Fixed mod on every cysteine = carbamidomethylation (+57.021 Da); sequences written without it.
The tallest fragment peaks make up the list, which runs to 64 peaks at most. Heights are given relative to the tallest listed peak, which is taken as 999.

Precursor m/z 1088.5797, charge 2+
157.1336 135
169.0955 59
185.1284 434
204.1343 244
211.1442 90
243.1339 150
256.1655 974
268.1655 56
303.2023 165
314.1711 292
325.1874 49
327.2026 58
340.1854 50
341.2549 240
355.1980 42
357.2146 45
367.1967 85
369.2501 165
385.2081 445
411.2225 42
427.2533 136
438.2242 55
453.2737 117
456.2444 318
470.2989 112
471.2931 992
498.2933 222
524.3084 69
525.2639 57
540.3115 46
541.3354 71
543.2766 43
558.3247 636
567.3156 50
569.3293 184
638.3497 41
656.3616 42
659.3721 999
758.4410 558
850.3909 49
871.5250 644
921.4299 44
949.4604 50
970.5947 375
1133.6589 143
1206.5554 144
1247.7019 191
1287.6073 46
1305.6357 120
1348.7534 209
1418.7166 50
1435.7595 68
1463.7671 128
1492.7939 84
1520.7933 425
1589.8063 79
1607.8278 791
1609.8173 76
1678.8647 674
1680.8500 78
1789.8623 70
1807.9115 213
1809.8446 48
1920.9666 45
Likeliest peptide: LAALEASGS[+27.9949]TNYVLVTSPAVGK
Probability: 85%
Competing matches: another sequence or form 15%
Mods: formylation on S9; Chemical formula: C96H158N24O33; Error: +1.2 ppm; Intensity explained: 86%; Cleavages seen: 18 of 21; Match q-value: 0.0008
Fragment ions: a2 157.1336; internal PA 169.0955; b2 185.1284; y2 204.1343; internal LE 243.1339; b3 256.1655; internal PAV 268.1655; y3 303.2023; internal ALE 314.1711; internal PAVG 325.1874; a4 341.2549; internal SPAV 355.1980; y4-17 357.2146; b4 369.2501; internal AALE 385.2081; a5 470.2989; y5 471.2931; b5 498.2933; y6-18 540.3115; a6 541.3354; y6 558.3247; b6 569.3293; b7-18 638.3497; b7 656.3616; y7 659.3721; y8 758.4410; y9 871.5250; y10 970.5947; y11 1133.6589; b12 1206.5554; y12 1247.7019; b13 1305.6357; y13 1348.7534; b14 1418.7166; y14 1463.7671; y15 1520.7933; y16-18 1589.8063; y16 1607.8278; y17 1678.8647; y18 1807.9115

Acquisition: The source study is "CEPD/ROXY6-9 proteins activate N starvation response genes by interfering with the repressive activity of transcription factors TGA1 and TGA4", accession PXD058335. Organism: Arabidopsis thaliana. Peptides were produced with trypsin as the protease. These spectra were measured on Q Exactive HF. Multiply charged fragments may be listed at their singly charged m/z, since the data were charge-deconvoluted.